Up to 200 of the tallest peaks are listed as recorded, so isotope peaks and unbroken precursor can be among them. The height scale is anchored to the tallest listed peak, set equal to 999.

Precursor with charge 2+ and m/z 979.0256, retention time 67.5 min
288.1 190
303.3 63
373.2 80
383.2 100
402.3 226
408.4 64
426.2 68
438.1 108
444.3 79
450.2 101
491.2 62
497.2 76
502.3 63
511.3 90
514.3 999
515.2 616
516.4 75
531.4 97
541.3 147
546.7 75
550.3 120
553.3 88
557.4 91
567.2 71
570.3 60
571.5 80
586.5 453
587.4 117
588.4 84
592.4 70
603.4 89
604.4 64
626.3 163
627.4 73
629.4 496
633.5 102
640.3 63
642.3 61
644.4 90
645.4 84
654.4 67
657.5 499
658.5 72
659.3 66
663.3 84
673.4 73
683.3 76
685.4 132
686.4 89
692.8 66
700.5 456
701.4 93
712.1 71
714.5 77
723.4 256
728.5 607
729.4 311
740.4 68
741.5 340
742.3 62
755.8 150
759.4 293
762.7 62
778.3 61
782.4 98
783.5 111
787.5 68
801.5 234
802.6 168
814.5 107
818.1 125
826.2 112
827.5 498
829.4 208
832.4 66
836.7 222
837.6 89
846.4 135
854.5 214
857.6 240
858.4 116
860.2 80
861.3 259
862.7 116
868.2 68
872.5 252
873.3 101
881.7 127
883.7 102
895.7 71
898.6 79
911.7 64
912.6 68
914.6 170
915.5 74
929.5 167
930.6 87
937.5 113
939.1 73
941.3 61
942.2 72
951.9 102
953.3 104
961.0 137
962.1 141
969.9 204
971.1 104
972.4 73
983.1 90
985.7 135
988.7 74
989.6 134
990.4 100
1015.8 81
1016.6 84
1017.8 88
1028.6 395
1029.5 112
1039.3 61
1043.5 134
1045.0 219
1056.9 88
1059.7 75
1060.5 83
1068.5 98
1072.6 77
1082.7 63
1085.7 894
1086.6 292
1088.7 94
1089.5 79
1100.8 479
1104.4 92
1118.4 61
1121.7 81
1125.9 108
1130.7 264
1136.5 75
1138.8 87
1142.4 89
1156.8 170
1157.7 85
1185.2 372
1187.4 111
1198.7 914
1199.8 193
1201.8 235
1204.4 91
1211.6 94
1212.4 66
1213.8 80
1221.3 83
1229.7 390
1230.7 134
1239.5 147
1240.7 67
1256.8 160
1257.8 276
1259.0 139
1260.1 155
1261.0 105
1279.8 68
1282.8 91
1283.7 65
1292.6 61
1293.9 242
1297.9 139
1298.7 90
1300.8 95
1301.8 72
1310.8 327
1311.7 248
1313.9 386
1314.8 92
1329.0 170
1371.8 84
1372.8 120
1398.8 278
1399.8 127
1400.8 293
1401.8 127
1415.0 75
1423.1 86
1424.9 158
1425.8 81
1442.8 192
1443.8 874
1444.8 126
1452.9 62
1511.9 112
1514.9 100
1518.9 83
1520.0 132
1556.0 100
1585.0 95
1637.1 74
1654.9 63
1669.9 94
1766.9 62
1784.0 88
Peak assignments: {"303.3": "y2+ +QR", "402.3": "y3+ +V", "586.5": "y5+ +AL", "657.5": "y6+ +A", "728.5": "y7+ +A", "827.5": "y8+ +V", "898.6": "y9+ +A", "985.7": "y10+ +S", "1100.8": "y11+ +D", "1256.8": "y13+ +GV", "1313.9": "y14+ +G", "1400.8": "y15+ +S", "1585.0": "y17+ +AL", "373.2": "b3+ +VIC[Carbamidomethyl]", "444.3": "b4+ +A", "557.4": "b5+ +L", "644.4": "b6+ +S", "857.6": "b9+ +GGV", "972.4": "b10+ +D", "1059.7": "b11+ +S", "1130.7": "b12+ +A", "1229.7": "b13+ +V", "1300.8": "b14+ +A", "1371.8": "b15+ +A", "1442.8": "b16+ +A", "1556.0": "b17+ +L", "1654.9": "b18+ +V", "1082.7": "y11-H2O+", "426.2": "b4-H2O+", "626.3": "b6-H2O+", "740.4": "b8-H2O+", "1211.6": "b13-H2O+", "1282.8": "b14-H2O+", "1637.1": "b18-H2O+", "673.4": "a7+", "587.4": "y5+ isotope", "627.4": "b6-H2O+ isotope", "658.5": "y6+ isotope", "729.4": "y7+ isotope", "858.4": "b9+ isotope", "1212.4": "b13-H2O+ isotope", "1230.7": "b13+ isotope", "1283.7": "b14-H2O+ isotope", "1301.8": "b14+ isotope", "1314.8": "y14+ isotope", "1401.8": "y15+ isotope"}
Top candidate: VIC[Carbamidomethyl]ALSGGVDSAVAAALVQR [fairly confident, 90%] or AGETSITVIGNLTADPELR [doubtful, 5%]
Another sequence also explains some of the peaks.
Formula: C83H145N25O27S
Matched intensity: 25%
Protein: GMP synthase [glutamine-hydrolyzing] (guaA, U1GDI8)
Organism: Cutibacterium granulosum
Measured neutral mass: 1956.037 Da
Residues the ladder does not order: V1-C3, G8-V9, Q19-R20

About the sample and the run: This sample is of Cutibacterium granulosum DSM 20700 origin. Proteins were subjected to digestion with trypsin. Acquired on Orbitrap Fusion Lumos with CID. Expect fragment mass errors of up to 0.5 m/z.